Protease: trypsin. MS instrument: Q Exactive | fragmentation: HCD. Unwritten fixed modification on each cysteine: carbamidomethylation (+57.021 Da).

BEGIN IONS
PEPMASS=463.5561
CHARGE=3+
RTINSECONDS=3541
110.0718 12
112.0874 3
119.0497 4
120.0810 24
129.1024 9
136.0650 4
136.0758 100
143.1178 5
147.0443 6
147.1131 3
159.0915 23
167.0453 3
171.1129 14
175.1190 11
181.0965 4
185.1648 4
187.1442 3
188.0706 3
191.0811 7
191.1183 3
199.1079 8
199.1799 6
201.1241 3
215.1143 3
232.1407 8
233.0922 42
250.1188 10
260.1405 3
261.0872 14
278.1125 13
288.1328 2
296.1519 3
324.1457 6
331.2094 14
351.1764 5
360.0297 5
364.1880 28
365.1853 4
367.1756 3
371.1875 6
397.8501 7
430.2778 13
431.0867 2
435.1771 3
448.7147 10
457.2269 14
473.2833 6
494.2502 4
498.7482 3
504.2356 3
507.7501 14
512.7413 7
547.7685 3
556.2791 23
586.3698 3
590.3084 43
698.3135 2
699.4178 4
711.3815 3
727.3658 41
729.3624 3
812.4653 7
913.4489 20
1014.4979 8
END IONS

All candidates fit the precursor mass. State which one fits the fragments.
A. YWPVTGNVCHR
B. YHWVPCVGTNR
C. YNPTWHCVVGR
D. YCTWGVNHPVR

C. Ion matches (b and y): 1 for A, 1 for B, 13 for C and 1 for D.

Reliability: 99%
Fragment ions: 110.0718 Imm-H; 112.0874 Imm-R-NH3; 136.0758 Imm-Y; 159.0915 Imm-W; 171.1129 internal PT-CO; 175.1190 y1; 181.0965 internal PT-H2O; 199.1079 internal PT; 215.1143 y2-NH3; 232.1407 y2; 250.1188 a2; 260.1405 internal TW-CO; 261.0872 b2-NH3; 278.1125 b2; 288.1328 internal TW; 296.1519 internal WH-CO; 324.1457 internal WH; 331.2094 y3; 364.1880 y6++; 371.1875 y9+++; 430.2778 y4; 448.7147 y7-NH3++; 457.2269 y7++; 498.7482 y8-H2O++; 507.7501 y8++; 547.7685 y9-NH3++; 556.2791 y9++; 590.3084 y5; 727.3658 y6; 913.4489 y7; 1014.4979 y8